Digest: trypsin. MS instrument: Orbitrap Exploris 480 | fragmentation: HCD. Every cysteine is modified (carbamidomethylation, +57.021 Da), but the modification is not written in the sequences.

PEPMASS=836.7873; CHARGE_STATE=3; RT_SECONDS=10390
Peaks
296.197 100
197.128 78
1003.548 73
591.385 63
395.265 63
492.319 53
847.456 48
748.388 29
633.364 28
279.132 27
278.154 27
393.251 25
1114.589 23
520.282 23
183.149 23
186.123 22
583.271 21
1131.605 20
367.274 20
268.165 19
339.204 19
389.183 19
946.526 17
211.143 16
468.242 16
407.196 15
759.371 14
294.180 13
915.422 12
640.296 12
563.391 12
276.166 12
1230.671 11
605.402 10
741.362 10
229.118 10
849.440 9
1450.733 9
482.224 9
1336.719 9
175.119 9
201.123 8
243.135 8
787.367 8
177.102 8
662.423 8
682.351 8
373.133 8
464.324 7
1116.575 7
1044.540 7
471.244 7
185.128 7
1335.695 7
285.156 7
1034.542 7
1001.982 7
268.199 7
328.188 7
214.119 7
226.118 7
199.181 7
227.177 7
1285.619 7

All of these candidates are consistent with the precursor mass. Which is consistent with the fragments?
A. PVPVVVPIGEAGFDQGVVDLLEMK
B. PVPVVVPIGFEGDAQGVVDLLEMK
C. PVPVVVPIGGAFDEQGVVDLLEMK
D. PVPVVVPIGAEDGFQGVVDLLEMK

D, namely PVPVVVPIGAEDGFQGVVDLLEMK. Matched fragment ions of the b and y series: 15 for A, 14 for B, 14 for C and 17 for D.

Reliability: secure
Peak identities: 296.197: internal VPV, 197.128: b2, 1003.548: y9, 591.385: b6, 395.265: internal VPVV, 492.319: b5, 847.456: y7, 748.388: y6, 633.364: y5, 278.154: y2, 393.251: b4, 1114.589: y10-NH3, 520.282: y4, 183.149: internal PI-CO, 583.271: internal PIGAED, 1131.605: y10, 268.165: internal PIG, 339.204: internal PIGA, 389.183: y3-H2O, 946.526: y8, 211.143: internal PI, 468.242: internal PIGAE, 407.196: y3, 294.180: b3, 563.391: a6, 1230.671: b13, 605.402: internal PVVVPI, 229.118: internal DL, 1450.733: y13, 201.123: internal DL-CO, 243.135: internal LE, 373.133: internal GAED, 464.324: a5, 471.244: internal DLLE, 1335.695: y12, 285.156: internal QGV, 328.188: internal VDL, 199.181: internal LL-CO, 227.177: internal LL